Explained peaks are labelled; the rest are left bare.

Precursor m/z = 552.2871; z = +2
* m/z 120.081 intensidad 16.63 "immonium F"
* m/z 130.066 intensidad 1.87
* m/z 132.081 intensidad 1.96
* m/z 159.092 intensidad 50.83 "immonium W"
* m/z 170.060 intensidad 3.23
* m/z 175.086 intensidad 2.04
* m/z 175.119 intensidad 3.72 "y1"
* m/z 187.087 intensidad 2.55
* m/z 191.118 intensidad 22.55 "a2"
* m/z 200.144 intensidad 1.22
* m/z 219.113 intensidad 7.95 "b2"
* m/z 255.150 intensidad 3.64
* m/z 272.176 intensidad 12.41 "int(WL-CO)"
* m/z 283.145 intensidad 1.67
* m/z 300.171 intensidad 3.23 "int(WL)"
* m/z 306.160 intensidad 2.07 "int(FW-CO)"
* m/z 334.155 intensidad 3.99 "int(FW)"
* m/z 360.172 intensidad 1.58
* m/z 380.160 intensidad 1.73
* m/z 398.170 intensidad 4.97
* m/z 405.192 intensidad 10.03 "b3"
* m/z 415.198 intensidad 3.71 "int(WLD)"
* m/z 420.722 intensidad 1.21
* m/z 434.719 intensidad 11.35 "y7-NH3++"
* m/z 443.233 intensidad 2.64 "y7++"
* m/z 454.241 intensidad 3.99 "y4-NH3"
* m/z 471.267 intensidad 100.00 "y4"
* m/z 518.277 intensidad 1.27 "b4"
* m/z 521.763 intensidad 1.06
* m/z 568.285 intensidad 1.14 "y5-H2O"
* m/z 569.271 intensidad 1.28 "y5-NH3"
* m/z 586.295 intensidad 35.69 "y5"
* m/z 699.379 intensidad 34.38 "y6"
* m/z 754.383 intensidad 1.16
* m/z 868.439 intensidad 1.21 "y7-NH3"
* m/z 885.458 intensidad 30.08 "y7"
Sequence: AFWLDPAQR, confident
Modified residues: none | Chemical formula: C52H74N14O13 | Precursor mass error: +3.3 ppm | Intensity explained: 92% | Backbone bonds with an ion: 5 of 8 | Protein: Gliding motility-associated lipoprotein GldJ (Celly_2068, F0REB5) | Taxon: Cellulophaga lytica

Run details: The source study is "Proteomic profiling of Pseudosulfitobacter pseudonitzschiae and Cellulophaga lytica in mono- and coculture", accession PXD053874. Species listed for the study: Cellulophaga lytica and Pseudosulfitobacter pseudonitzschiae. Sample conditions: material: cells from agar colonies; medium: RMAR agar (1.2% agar). Peptides were produced with trypsin as the protease. Run on Orbitrap Exploris 480, fragmented with HCD.